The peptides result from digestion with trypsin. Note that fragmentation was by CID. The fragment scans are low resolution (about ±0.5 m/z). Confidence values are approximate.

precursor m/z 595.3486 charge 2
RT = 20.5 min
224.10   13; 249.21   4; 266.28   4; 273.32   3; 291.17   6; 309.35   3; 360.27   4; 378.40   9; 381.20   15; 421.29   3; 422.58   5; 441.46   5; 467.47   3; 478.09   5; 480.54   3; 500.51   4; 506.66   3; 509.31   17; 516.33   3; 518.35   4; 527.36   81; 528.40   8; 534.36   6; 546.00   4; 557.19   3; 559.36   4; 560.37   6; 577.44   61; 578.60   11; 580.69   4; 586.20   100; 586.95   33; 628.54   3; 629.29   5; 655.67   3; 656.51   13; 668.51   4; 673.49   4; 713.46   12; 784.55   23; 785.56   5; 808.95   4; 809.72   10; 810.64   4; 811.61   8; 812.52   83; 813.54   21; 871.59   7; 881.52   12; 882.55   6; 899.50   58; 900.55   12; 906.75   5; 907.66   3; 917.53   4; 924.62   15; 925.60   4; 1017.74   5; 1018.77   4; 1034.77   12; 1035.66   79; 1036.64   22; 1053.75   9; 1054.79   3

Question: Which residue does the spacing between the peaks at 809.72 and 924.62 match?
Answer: A residue mass of 115.03, that of aspartate (D), matches the observed gap of 114.90.

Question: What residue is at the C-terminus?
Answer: K = lysine.

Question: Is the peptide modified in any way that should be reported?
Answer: The answer is yes: a heavy SILAC label on R2, a heavy SILAC label on K9 and a heavy SILAC label on K10.

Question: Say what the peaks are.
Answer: 378.40 y(3) +SK[+8.0142]K[+8.0142]; 534.36 y(5) +GV; 809.72 y(7) +FQ; 924.62 y(8) +D; 546.00 y(9)++ +R[+10.0083]; 266.28 b(2) +VR[+10.0083]; 381.20 b(3) +D; 528.40 b(4) +F; 656.51 b(5) +Q; 713.46 b(6) +G; 812.52 b(7) +V; 899.50 b(8) +S; 1035.66 b(9) +K[+8.0142]; 273.32 y(2)-H2O; 360.27 y(3)-H2O; 249.21 b(2)-NH3; 881.52 b(8)-H2O; 1017.74 b(9)-H2O; 784.55 a(7); 871.59 a(8); 586.20 prec-H2O++; 810.64 y(7) isotope; 813.54 b(7) isotope; 900.55 b(8) isotope; 925.60 y(8) isotope; 1036.64 b(9) isotope

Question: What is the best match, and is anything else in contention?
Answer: VR[+10.0083]DFQGVSK[+8.0142]K[+8.0142]
How sure: 0.99

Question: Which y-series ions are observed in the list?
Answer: y3, y5, y7, y8 and y9.

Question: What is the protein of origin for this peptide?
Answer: Large ribosomal subunit protein uL5 (rplE, A6QJ80), residues 111 to 120.

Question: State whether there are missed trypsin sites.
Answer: There are none.